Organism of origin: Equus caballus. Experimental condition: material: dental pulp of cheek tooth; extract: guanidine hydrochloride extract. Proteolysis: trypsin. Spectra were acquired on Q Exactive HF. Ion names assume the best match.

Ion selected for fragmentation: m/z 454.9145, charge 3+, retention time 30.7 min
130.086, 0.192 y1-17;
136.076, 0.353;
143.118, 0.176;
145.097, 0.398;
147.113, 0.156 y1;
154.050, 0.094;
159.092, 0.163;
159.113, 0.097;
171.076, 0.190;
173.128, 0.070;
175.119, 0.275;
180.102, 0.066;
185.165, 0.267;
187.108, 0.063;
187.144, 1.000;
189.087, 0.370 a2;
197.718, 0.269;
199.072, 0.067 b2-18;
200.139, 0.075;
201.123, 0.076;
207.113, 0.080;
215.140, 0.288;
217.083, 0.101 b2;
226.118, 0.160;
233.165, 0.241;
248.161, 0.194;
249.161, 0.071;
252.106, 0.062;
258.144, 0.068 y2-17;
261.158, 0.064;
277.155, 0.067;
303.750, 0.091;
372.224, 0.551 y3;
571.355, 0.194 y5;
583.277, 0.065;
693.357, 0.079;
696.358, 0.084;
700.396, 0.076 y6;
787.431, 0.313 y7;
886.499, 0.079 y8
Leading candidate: ESFIVSEAKPQK
Conf.: firm
Monoisotopic mass: 1361.7191 Da; Error: +1.9 ppm; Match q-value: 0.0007; From protein: Vitrin (VIT, F6QP96); Protein's organism: Equus caballus; Order not shown by the fragments: E1-S2, F3-I4, A8-K9, P10-Q11